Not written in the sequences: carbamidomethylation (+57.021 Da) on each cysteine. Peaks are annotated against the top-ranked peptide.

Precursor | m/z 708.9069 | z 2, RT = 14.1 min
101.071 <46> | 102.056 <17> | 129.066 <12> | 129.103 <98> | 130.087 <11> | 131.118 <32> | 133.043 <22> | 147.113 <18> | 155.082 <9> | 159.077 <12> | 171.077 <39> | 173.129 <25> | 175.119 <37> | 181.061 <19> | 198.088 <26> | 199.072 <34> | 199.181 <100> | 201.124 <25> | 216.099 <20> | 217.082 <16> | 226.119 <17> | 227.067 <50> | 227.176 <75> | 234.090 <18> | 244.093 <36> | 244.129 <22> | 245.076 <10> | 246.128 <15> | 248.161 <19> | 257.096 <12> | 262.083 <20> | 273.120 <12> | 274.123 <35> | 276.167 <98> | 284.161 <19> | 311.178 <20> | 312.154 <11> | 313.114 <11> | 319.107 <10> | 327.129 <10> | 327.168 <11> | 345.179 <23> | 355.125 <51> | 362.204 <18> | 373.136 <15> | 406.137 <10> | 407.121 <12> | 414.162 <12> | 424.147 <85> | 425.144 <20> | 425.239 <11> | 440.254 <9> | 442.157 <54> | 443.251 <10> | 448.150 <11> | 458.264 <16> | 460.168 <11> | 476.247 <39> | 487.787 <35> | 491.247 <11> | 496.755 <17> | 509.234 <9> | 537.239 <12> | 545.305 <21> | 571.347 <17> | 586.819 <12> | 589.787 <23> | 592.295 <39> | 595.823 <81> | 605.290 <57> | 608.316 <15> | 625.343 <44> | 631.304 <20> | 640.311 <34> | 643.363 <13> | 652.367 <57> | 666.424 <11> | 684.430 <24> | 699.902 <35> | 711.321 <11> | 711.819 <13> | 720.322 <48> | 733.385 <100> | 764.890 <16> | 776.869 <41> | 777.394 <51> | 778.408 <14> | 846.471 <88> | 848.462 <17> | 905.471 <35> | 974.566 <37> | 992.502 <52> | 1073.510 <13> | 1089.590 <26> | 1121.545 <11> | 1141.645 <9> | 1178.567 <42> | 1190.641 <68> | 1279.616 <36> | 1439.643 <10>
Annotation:
175.119	y1
276.167	y2
476.247	y4
605.290	y5
733.385	y6
846.471	y7
974.566	y8
487.787	y8²⁺
1089.590	y9
545.305	y9²⁺
1190.641	y10
595.823	y10²⁺
652.367	y11²⁺
227.176	b2
443.251	b4
571.347	b5
684.430	b6
1141.645	b10
586.819	y10-H2O²⁺
643.363	y11-H2O²⁺
425.239	b4-H2O
666.424	b6-H2O
199.181	a2
699.902	p-H2O²⁺
327.168	internal TDK-H2O
345.179	internal TDK
458.264	internal LTDK
102.056	Imm-E
Possible peptides:
1. ILTDKLKEAETR - 99%
Theoretical neutral mass: 1415.7984 Da | Bond coverage: 10 of 11 | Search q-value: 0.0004 | Residues whose order the peaks leave open: A9-E10

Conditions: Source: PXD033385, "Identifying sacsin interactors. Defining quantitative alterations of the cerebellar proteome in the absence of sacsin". The study covers Homo sapiens and Mus musculus. Sample conditions: strain: SH-SY5Y; material: SH-SY5Y cells differentiated into neurons; genotype: wild type; treatment: anti-sacsin immunoprecipitation; extract: sacsin immunoprecipitation eluate; method: Q Exactive HF. Proteins were subjected to digestion with trypsin. These are HCD spectra.